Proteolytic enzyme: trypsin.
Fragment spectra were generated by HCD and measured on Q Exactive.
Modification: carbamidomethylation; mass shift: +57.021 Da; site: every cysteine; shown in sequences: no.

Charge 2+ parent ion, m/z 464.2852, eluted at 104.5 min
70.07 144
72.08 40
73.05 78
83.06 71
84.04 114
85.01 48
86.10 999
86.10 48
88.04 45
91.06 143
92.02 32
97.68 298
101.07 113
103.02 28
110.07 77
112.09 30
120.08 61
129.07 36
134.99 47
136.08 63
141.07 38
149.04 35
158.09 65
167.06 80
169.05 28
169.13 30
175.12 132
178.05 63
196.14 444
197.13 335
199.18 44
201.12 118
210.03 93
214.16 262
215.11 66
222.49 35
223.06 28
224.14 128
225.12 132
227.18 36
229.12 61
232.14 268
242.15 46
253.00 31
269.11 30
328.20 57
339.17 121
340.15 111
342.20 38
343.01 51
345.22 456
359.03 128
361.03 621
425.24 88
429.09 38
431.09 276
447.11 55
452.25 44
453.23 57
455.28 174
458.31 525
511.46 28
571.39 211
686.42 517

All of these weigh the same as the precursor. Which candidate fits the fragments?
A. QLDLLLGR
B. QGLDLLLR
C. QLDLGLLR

QLDLLLGR (A). b and y ions matched in the spectrum: 7 for A, 1 for B and 5 for C.

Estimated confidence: almost certain, 99%
Peaks accounted for:
ion	m/z
immonium Q-NH3	84.04
immonium L/I	86.10
immonium D	88.04
a(1)	101.07
immonium R-NH3	112.09
y(1)-NH3	158.09
y(1)	175.12
int LL-CO	199.18
int LD-CO	201.12
a(2)	214.16
y(2)-NH3	215.11
b(2)-H2O	224.14
b(2)-NH3	225.12
int LL	227.18
int LD	229.12
y(2)	232.14
b(2)	242.15
y(3)-NH3	328.20
b(3)-H2O	339.17
b(3)-NH3	340.15
int LDL	342.20
y(3)	345.22
b(4)-H2O	452.25
b(4)-NH3	453.23
parent-H2O^2	455.28
y(4)	458.31
y(5)	571.39
y(6)	686.42